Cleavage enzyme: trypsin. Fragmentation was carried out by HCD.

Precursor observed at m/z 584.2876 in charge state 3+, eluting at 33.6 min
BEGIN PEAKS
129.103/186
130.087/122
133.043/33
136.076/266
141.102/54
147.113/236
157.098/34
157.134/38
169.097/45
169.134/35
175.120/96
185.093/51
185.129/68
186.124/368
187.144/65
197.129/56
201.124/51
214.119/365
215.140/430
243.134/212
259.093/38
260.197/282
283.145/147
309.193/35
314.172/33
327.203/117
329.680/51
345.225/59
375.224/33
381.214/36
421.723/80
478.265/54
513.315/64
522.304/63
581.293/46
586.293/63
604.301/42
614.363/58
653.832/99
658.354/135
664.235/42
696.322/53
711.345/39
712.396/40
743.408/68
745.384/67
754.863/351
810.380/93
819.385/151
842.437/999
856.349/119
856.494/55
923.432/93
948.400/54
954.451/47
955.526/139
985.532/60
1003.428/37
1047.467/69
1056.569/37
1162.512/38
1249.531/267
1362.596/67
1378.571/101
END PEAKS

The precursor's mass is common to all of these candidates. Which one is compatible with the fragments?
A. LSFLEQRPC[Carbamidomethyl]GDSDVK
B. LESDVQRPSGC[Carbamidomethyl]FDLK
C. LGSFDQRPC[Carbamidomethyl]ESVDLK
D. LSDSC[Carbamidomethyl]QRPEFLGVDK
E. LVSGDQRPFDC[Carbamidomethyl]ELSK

Choice B, LESDVQRPSGC[Carbamidomethyl]FDLK.

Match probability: 99%
Peak labels:
- 215.140: a2
- 754.863: y13++
- 260.197: y2
- 147.113: y1
- 243.134: b2
- 129.103: y1-H2O
- 819.385: y14++
- 130.087: y1-NH3
- 653.832: y11++
- 923.432: y8
- 810.380: y14-H2O++
- 604.301: y10++
- 711.345: y12++
- 375.224: y3
- 133.043: immonium C(cam)
Likely also present: YFC[Carbamidomethyl]DAESFK, 2+, precursor 583.75. Ions: y3 381.214, y5 581.293, y6 696.322, y7 856.349